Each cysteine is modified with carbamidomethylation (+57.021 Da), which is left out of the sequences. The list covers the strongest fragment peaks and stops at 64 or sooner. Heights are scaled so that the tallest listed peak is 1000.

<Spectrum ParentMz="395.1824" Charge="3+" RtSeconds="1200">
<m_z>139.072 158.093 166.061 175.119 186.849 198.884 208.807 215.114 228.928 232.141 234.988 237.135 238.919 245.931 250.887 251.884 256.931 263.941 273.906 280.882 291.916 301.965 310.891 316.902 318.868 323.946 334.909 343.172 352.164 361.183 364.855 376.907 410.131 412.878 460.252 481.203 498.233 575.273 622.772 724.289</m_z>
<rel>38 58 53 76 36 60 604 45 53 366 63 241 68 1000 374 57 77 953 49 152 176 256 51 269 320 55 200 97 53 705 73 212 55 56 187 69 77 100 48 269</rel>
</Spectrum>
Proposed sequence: VHDEQDVEGR (prob. 99%)
Molecular formula: C47H74N16O20
Theoretical neutral mass: 1182.5265 Da
Explained intensity: 29%
Bond coverage: 8 of 9
Order taken from the database: V1-H2
Identified fragments: 158.093 y1-NH3 | 175.119 y1 | 215.114 y2-NH3 | 232.141 y2 | 237.135 b2 | 343.172 y3-H2O | 352.164 b3 | 361.183 y3 | 460.252 y4 | 481.203 b4 | 575.273 y5 | 724.289 b6

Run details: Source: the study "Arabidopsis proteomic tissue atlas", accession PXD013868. Organism of origin: Arabidopsis thaliana. Tissues homogenized, trypsin digested; full proteome fractionated by hydrophilic strong anion exchange (24 fractions), phosphopeptides IMAC-enriched and basic RP fractionated; native SEC (Superose 6, 80 fractions); DDA on Q Exactive HF. The sample: strain: Columbia-0; genotype: wild type. Proteolysis: trypsin. For these measurements the instrument was Q Exactive HF and fragmentation was done by HCD.